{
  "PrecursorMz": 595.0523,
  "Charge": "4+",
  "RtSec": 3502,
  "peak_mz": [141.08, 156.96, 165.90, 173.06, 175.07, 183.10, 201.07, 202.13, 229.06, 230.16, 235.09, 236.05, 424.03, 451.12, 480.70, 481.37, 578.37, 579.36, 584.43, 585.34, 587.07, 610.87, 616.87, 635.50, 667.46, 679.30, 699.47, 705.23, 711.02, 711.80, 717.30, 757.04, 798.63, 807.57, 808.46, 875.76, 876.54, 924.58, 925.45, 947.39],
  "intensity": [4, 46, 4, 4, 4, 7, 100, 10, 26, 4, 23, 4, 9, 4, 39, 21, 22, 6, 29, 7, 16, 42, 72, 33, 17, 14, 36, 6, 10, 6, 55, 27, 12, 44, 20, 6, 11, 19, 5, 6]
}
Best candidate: DLLSTPHTN[+0.9840]GAPPDSGFLRPQR [very strong]
Modifications: deamidation on N9
Precursor mass error: -0.9 ppm
Protein's organism: Mus musculus
Precursor neutral mass: 2376.180 Da
Explained peaks: 201.07 = a(2); 616.87 = y(17)+++; 717.30 = y(20)+++; 807.57 = y(15)++; 480.70 = y(8)++; 699.47 = y(13)++; 635.50 = y(11)++; 584.43 = y(16)+++; 757.04 = y(14)++; 229.06 = b(2); 924.58 = y(17)++; 587.07 = y(10)++; 679.30 = y(19)+++; 798.63 = y(15)-H2O++ or y(6)-H2O; 424.03 = y(11)+++; 875.76 = y(16)++; 175.07 = y(1)

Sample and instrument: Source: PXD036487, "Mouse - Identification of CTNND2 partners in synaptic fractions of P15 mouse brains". The sample was taken from Mus musculus. Recorded for this sample: strain: Swiss; material: brain synaptic membrane fraction; time: postnatal day 15. Proteins were proteolysed with trypsin. Mass spectrometer Orbitrap Fusion, fragmentation HCD. Fragment tolerance: 0.5 m/z.